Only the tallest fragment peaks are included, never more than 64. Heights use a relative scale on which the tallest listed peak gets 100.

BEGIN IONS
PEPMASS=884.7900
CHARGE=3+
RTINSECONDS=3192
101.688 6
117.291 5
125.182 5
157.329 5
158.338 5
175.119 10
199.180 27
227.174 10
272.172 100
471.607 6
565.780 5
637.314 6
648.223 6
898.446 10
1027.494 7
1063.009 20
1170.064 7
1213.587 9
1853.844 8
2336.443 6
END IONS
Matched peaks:
| m/z | ion |
|---|---|
| 175.119 | y1 |
| 272.172 | y2 |
| 898.446 | y15++ |
| 1027.494 | y17++ |
| 1063.009 | y18++ |
| 1170.064 | y20++ |
| 1213.587 | y21++ |
| 227.174 | b2 |
| 199.180 | a2 |
Likeliest peptide: LLSTLAEEPREQQELEALSQDPR
Est. probability: 90%
Modified residues: none | Precursor error: +3.0 ppm | Explained intensity: 76% | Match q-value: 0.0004 | From protein: Nitric oxide synthase 3 (NOS3, P29474) | Protein positions: 876-898 | Organism: Homo sapiens | Measured neutral mass: 2651.348 Da | Residues whose order the peaks leave open: T4-L5, P9-D21

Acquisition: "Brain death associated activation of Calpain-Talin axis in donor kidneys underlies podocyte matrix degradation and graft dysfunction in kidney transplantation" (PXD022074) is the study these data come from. The biological material was derived from Homo sapiens. Sample conditions: run type: fraction series; material: kidney cortex biopsy, pooled; fraction: gel slice 06. Digestion was done with trypsin. Mass spectrometer: Q Exactive HF.